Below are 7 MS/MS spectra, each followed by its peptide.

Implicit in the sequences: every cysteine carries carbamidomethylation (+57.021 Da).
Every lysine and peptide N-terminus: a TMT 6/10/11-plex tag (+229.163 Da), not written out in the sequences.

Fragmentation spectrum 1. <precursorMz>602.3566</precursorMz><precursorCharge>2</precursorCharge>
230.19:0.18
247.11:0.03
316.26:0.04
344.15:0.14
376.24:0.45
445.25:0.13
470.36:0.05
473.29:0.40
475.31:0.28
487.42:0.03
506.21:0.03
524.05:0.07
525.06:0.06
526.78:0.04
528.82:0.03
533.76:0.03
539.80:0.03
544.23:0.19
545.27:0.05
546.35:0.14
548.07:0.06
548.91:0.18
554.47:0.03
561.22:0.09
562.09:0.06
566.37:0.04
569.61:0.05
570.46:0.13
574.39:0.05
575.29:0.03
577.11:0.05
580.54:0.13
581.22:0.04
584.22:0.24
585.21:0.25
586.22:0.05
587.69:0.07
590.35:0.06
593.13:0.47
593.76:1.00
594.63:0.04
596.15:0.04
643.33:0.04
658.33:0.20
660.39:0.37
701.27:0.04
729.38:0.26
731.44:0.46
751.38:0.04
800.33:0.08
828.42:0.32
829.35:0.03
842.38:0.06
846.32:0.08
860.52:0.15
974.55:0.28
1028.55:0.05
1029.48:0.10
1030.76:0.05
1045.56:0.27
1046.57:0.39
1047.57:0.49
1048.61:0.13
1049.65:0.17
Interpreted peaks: 376.24 (y1); 475.31 (y2); 546.35 (y3); 660.39 (y4); 731.44 (y5); 860.52 (y6); 344.15 (b1); 473.29 (b2); 544.23 (b3); 658.33 (b4); 729.38 (b5); 828.42 (b6); 643.33 (y4-NH3); 842.38 (y6-H2O); 316.26 (a1); 445.25 (a2); 593.76 (prec-H2O++); 545.27 (b3 iso1); 829.35 (b6 iso1)
Peptide: NEANAVK
Match confidence: very strong
Next best: none
Calculated mass: 1202.7025 Da
Precursor error: -3.2 ppm
Explained intensity: 49%
Cleavages seen: 6 of 6
Observed mass: 1202.699 Da

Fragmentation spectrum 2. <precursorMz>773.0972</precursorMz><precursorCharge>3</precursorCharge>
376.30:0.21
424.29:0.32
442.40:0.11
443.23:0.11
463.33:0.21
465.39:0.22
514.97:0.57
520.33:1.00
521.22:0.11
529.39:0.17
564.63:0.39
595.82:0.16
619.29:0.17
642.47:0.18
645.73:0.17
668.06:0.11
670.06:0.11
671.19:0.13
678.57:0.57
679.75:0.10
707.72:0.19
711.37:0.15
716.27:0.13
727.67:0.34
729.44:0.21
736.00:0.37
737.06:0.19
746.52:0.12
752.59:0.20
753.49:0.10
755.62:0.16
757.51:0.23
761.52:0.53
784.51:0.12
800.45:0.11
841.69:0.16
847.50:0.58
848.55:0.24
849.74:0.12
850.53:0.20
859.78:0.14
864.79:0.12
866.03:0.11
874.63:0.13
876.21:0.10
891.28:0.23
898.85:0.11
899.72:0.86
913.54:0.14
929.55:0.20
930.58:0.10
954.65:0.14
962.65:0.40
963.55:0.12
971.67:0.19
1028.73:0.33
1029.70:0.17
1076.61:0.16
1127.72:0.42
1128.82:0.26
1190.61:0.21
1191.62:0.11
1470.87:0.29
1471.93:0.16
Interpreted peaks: 376.30 (y1); 463.33 (y2); 520.33 (y3); 619.29 (y4); 847.50 (y6); 1076.61 (y8); 1190.61 (y9); 595.82 (y9++); 442.40 (b2); 729.44 (b5); 800.45 (b6); 929.55 (b7); 1028.73 (b8); 514.97 (b8++); 1127.72 (b9); 564.63 (b9++); 678.57 (b11++); 1470.87 (b12); 736.00 (b12++); 784.51 (b13++); 899.72 (b15++); 971.67 (b17++); 424.29 (b2-H2O or y6++); 962.65 (y7 or b17-H2O++); 521.22 (y3 iso1); 848.55 (y6 iso1); 930.58 (b7 iso1); 1029.70 (b8 iso1); 1128.82 (b9 iso1); 1191.62 (y9 iso1); 1471.93 (b12 iso1)
Peptide: LVTSVAEVVNNDPMVGSK
Match confidence: very strong
Next best: none
Calculated mass: 2316.2765 Da
Precursor error: -2.9 ppm
Explained intensity: 63%
Cleavages seen: 14 of 17
Observed mass: 2316.270 Da

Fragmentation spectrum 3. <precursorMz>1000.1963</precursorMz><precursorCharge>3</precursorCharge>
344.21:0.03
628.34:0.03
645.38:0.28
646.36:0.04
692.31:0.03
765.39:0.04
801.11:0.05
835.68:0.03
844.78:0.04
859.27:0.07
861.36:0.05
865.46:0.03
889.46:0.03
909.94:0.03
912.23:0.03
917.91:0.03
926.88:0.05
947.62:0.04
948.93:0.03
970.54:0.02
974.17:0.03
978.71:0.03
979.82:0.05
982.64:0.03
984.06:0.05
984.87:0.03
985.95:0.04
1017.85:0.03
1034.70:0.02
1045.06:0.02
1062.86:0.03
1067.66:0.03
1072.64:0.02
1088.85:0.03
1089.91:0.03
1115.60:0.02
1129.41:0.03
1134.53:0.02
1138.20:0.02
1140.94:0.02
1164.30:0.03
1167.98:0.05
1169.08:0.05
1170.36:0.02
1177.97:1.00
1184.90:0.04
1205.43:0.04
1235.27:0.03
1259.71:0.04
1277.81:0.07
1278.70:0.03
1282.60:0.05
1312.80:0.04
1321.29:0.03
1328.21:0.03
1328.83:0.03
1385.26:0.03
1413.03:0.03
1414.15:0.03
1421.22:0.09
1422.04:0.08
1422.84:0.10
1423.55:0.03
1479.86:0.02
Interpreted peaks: 865.46 (y6); 978.71 (y7); 1277.81 (y10); 859.27 (y14++); 974.17 (y16++); 1177.97 (y19++); 1235.27 (y20++); 1328.21 (y21++); 344.21 (b1); 645.38 (b3); 889.46 (b5); 1282.60 (b8); 1067.66 (b16++); 1259.71 (y10-H2O); 628.34 (b3-NH3); 646.36 (b3 iso1); 1278.70 (y10 iso1)
Peptide: NWDPFYTEILGRPTTLAETMGK
Match confidence: very strong
Next best: none
Calculated mass: 2997.5676 Da
Precursor error: -0.2 ppm
Explained intensity: 52%
Cleavages seen: 9 of 21
Observed mass: 2997.567 Da

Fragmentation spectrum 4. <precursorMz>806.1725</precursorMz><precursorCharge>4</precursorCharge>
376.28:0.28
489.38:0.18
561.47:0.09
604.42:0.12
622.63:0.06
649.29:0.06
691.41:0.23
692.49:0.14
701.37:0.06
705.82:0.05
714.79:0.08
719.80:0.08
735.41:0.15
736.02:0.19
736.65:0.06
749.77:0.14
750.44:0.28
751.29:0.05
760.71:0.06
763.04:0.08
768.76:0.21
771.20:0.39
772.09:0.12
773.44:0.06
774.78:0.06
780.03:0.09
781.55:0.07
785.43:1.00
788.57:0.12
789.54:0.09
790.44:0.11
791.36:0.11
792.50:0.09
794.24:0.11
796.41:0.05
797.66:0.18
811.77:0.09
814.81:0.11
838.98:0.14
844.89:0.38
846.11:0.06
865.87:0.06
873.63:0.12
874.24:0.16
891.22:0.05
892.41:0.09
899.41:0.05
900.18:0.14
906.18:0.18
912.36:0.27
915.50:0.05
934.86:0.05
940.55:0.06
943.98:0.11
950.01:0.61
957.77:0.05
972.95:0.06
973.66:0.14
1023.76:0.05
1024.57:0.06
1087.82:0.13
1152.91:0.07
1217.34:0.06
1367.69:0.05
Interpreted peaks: 376.28 (y1); 489.38 (y2); 604.42 (y3); 691.41 (y4); 790.44 (y5); 735.41 (b11++); 771.20 (b12++); 814.81 (b13++); 972.95 (b16++); 1023.76 (b17++); 1087.82 (b18++); 773.44 (y5-NH3); 692.49 (y4 iso1)
Peptide: SIPDTYAEHLIASGLM[Oxidation]TQEEVSDIK
Match confidence: very strong
Next best: none
Calculated mass: 3220.6579 Da
Precursor error: +0.9 ppm
Explained intensity: 23%
Cleavages seen: 11 of 24
Observed mass: 3220.661 Da

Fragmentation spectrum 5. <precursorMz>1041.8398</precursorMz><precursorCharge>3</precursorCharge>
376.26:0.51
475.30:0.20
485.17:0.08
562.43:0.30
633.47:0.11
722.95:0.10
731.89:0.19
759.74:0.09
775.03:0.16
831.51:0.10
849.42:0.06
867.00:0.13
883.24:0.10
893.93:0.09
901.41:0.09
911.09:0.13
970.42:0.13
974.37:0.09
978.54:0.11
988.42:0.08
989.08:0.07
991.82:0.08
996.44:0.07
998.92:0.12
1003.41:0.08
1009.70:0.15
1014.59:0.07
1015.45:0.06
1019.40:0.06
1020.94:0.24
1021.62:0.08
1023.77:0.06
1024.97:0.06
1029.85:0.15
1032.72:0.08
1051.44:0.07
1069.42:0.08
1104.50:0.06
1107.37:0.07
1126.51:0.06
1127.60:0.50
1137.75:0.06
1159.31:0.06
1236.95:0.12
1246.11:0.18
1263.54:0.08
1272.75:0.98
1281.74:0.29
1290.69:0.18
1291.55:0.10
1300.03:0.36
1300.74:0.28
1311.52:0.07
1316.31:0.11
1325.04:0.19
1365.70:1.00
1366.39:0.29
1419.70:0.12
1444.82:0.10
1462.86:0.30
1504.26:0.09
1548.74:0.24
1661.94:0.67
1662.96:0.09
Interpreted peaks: 376.26 (y1); 475.30 (y2); 562.43 (y3); 633.47 (y4); 849.42 (y6); 978.54 (y7); 1365.70 (y10); 1462.86 (y11); 731.89 (y11++); 998.92 (y15++); 1014.59 (b7); 1127.60 (b8); 1290.69 (b9); 1419.70 (b10); 1548.74 (b11); 775.03 (b11++); 1661.94 (b12); 1246.11 (b19++); 1281.74 (b20++); 1325.04 (b21++); 722.95 (y11-H2O++); 996.44 (b7-H2O); 1316.31 (b21-H2O++); 831.51 (b12++ or y6-H2O); 1272.75 (b20-H2O++ or b9-H2O); 1662.96 (b12 iso1)
Peptide: SQPIDDEIYEELPEEEEDTASVK
Match confidence: very strong
Next best: none
Calculated mass: 3122.5073 Da
Precursor error: -3.1 ppm
Explained intensity: 63%
Cleavages seen: 13 of 22
Observed mass: 3122.498 Da

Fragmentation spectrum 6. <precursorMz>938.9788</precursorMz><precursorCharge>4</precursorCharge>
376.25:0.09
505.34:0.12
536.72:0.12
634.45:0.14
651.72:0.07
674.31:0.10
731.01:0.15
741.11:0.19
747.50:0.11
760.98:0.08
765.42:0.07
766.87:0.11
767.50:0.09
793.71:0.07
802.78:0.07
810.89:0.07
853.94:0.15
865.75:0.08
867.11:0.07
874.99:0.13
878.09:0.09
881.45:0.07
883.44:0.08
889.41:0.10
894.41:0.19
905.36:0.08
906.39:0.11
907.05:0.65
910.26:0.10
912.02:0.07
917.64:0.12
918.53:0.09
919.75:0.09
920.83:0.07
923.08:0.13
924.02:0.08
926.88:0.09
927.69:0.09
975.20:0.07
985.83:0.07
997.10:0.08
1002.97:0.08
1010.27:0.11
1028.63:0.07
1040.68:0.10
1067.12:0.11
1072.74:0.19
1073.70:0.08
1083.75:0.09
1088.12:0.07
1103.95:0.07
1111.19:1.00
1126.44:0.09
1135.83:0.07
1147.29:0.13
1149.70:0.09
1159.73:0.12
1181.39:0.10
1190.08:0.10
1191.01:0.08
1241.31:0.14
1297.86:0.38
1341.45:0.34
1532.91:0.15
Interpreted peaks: 376.25 (y1); 505.34 (y2); 634.45 (y3); 747.50 (y4); 1072.74 (y7); 1159.73 (y8); 1532.91 (y11); 1010.27 (y13++); 1067.12 (y15++); 1147.29 (y16++); 765.42 (y16+++); 731.01 (b10++); 810.89 (b11++); 1111.19 (b15++); 1241.31 (b17++); 1297.86 (b18++); 1341.45 (b19++); 1073.70 (y7 iso1)
Peptide: DIYYSSMEEICGGEKPYLSPDILEEK
Match confidence: very strong
Next best: none
Calculated mass: 3751.8821 Da
Precursor error: +1.1 ppm
Explained intensity: 42%
Cleavages seen: 11 of 25
Observed mass: 3751.886 Da

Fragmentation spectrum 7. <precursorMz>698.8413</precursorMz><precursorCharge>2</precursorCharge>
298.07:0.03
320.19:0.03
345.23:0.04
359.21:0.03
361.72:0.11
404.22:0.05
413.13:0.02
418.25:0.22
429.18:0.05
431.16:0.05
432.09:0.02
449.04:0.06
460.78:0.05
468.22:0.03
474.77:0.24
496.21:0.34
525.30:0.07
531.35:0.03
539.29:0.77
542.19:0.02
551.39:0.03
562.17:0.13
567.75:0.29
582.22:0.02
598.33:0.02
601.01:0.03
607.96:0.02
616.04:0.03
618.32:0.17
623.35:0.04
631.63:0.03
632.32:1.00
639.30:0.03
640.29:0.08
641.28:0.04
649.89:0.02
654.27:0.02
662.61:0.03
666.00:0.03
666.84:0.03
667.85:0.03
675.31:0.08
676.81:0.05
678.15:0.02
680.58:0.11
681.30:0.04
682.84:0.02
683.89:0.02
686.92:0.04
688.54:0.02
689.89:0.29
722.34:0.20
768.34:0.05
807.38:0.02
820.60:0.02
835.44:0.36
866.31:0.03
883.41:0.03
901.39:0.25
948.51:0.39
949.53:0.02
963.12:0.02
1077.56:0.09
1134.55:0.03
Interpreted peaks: 320.19 (y3); 449.04 (y4); 562.17 (y5); 675.31 (y6); 901.39 (y8); 359.21 (b1); 496.21 (b2); 722.34 (b4); 835.44 (b5); 418.25 (b5++); 948.51 (b6); 474.77 (b6++); 1077.56 (b7); 539.29 (b7++); 1134.55 (b8); 567.75 (b8++); 632.32 (b9++); 431.16 (y4-H2O); 883.41 (y8-H2O); 468.22 (a2); 689.89 (prec-H2O++); 949.53 (b6 iso1)
Peptide: EHPEILEGED
Match confidence: very strong
Next best: none
Calculated mass: 1395.6721 Da
Precursor error: -2.9 ppm
Explained intensity: 75%
Cleavages seen: 8 of 9
Observed mass: 1395.668 Da

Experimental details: Sample species: Rattus norvegicus. Experimental condition: strain: Han Wistar (RjHan:WI); time: 12 weeks on diet; diet: CDAA and CSAA animals mixed in one TMT plex. The peptides come from proteins digested with trypsin. Run on Orbitrap Fusion Lumos, fragmented with CID. Expect fragment mass errors of up to 0.5 m/z.